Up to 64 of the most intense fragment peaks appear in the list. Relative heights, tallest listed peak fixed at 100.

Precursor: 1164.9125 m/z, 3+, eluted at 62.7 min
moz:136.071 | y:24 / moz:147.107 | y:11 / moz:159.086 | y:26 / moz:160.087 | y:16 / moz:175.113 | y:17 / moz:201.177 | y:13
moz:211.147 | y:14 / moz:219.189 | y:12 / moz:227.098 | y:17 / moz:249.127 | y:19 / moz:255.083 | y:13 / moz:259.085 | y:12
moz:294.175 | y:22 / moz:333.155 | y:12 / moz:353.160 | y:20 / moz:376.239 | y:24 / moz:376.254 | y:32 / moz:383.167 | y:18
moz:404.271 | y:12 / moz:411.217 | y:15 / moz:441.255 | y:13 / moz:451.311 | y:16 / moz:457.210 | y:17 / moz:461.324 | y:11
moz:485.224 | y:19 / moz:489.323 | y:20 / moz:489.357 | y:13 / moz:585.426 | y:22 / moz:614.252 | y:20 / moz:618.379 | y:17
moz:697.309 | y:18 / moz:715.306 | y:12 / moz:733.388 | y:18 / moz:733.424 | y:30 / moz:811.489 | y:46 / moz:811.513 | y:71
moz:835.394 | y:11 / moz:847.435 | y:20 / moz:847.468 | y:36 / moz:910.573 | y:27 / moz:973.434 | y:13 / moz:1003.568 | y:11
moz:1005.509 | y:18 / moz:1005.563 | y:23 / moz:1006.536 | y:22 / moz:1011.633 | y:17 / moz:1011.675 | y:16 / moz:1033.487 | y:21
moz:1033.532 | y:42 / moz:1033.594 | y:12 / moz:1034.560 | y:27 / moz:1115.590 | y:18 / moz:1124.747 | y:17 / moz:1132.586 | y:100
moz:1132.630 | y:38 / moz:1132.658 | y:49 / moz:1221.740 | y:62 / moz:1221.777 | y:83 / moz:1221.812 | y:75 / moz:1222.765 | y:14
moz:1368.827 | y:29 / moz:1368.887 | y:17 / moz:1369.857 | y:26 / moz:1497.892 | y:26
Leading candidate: (+304.21)-AIEDNWVPSWN(+0.98)ETFEFPLTVPELALLR at M+1 (65%)
Measured neutral mass: 3491.716 Da (M+1 peak)
Marked peaks: b7 (1132.586) | y7 (811.513) | y11 (1221.740) | b6 (1033.532) | b1 (376.254) | y12 (1368.827) | y8 (910.573) | y13 (1497.892) | b5 (847.435) | b7-NH3 (1115.590) | b3 (618.379) | y9 (1011.633)

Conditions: The sample analysed here came from Arachis hypogaea. The sample: run type: fraction series; material: shell; extract: high-pH reversed-phase peptide fraction; itraq channels: mixed treatment conditions. Proteolysis was carried out with trypsin. These spectra were measured on TripleTOF 5600.